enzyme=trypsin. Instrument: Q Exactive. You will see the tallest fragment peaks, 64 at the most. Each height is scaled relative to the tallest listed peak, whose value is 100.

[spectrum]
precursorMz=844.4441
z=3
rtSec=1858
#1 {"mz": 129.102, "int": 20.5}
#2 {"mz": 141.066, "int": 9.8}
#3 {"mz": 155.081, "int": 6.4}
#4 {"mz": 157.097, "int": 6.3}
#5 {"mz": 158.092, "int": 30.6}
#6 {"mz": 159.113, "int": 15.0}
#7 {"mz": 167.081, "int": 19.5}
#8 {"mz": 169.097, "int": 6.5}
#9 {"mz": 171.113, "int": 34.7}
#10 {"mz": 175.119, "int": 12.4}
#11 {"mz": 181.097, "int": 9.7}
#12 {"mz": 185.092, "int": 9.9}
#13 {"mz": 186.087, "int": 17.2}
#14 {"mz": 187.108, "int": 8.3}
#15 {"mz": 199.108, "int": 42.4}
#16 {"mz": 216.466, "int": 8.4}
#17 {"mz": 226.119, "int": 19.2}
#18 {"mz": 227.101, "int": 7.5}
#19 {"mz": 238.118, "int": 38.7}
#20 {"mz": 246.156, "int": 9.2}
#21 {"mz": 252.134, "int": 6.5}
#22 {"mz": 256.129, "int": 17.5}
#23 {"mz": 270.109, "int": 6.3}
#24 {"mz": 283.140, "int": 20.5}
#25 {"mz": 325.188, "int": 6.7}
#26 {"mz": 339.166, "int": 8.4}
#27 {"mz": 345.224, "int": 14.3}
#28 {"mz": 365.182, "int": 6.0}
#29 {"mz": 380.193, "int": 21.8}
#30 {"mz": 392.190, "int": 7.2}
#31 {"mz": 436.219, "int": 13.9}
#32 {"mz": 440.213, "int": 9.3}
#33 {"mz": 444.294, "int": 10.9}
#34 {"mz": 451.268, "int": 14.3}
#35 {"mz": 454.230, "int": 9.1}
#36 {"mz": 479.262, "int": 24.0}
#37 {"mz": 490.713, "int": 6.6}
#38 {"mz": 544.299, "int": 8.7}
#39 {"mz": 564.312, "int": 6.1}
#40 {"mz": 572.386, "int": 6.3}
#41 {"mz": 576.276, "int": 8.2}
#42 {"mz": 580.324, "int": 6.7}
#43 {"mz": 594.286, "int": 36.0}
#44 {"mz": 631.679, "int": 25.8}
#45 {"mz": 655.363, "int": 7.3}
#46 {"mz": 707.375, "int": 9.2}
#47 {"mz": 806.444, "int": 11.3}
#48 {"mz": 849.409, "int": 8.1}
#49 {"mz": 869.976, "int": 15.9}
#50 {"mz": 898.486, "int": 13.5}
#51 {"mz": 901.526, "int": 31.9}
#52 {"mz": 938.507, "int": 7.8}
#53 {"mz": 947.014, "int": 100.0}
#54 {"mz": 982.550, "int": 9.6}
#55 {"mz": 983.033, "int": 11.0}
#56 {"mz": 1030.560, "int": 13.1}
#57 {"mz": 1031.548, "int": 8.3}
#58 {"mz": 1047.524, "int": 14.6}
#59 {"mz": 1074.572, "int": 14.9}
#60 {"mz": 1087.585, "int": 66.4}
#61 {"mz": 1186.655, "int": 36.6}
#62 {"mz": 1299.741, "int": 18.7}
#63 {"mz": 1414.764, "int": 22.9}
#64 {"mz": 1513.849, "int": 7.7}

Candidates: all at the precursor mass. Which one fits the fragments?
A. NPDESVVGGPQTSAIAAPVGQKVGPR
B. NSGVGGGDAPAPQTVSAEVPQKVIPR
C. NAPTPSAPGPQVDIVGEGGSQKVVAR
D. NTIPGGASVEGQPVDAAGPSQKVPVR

Option C: NAPTPSAPGPQVDIVGEGGSQKVVAR.

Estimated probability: 99%
Assigned peaks: 129.102 internal-VG-CO | 155.081 internal-PG | 157.097 internal-VG | 158.092 a2+ | 167.081 internal-PS-H2O | 169.097 internal-AP | 171.113 internal-VA | 175.119 y1+ | 181.097 internal-PT-H2O | 185.092 internal-PS | 186.087 b2+ | 199.108 internal-PT | 226.119 internal-PQ | 238.118 internal-PSA-H2O | 246.156 y2+ | 252.134 internal-PGP | 256.129 internal-PSA | 283.140 b3+ | 325.188 internal-PQV | 345.224 y3+ | 380.193 internal-PGPQ | 440.213 internal-PQVD | 444.294 y4+ | 451.268 y9++ | 454.230 internal-PTPSA | 479.262 internal-PGPQV | 544.299 y11++ | 572.386 y5+ | 594.286 internal-PGPQVD | 869.976 y17++ | 898.486 y18++ | 901.526 y9+ | 938.507 y19-NH3++ | 947.014 y19++ | 1030.560 y10+ | 1074.572 y22++ | 1087.585 y11+ | 1186.655 y12+ | 1299.741 y13+ | 1414.764 y14+ | 1513.849 y15+